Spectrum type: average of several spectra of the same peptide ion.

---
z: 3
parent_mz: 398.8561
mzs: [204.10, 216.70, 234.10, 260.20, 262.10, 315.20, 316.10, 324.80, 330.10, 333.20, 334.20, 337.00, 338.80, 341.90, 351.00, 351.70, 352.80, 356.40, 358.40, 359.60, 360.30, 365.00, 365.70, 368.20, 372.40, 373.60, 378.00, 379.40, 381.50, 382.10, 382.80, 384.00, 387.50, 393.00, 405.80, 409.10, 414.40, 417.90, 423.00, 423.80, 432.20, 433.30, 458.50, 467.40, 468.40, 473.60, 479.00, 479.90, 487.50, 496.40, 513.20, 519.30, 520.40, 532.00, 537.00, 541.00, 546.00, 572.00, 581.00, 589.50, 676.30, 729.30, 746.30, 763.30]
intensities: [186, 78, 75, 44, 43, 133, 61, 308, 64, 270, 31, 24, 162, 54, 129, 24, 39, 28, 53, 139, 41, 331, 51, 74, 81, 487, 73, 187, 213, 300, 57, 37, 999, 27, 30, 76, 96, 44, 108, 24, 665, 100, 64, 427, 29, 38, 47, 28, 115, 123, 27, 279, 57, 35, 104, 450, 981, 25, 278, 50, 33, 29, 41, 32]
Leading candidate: NFHNYSVEGK
ID confidence: confident, 99%
Runners-up: nothing close
PTMs: none
Calculated monoisotopic mass: 1193.5465 Da
Residues whose order the peaks leave open: H3-N4, G9-K10
Fragment ions: y_2 at 204.10, a_2 at 234.10, y_5(2+) at 260.20, b_2 at 262.10, y_3-H2O at 315.20, y_3 at 333.20, b_5(2+) at 338.80, b_6(2+) at 382.10, y_4 at 432.20, y_4 iso1 at 433.30, y_8(2+) at 467.40, b_8(2+) at 496.40, b_4 at 513.20, y_5 at 519.30, y_5 iso1 at 520.40, y_9(2+) at 541.00, b_5 at 676.30, b_6 at 763.30

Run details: Species: Rattus norvegicus. Acquired with CID fragmentation. Fragments were measured at unit resolution, so match them within 0.5 m/z.